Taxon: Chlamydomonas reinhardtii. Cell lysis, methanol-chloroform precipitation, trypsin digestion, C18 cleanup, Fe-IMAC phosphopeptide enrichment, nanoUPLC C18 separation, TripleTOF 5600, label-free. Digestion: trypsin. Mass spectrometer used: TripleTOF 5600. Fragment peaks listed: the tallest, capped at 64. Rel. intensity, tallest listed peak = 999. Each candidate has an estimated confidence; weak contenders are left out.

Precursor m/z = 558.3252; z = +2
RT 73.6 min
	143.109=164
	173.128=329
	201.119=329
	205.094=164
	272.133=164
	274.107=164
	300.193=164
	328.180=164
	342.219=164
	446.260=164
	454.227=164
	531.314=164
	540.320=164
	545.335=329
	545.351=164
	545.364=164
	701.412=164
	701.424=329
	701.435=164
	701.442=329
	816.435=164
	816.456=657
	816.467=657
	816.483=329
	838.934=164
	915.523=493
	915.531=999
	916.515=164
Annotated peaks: 545.335 [y5]; 701.435 [y7 +GV]; 816.456 [y8 +D]; 915.523 [y9 +V]; 201.119 [b2 +SL]; 300.193 [b3 +V]; 342.219 [y3-NH3]; 454.227 [b5-H2O]; 173.128 [a2]
Suggested sequence: SLVDGVVSLAR
Est. probability: 90%
Chemical formula: C48H86N14O16
Monoisotopic mass: 1114.6346 Da
Intensity explained: 36%
Bonds covered: 4 of 10
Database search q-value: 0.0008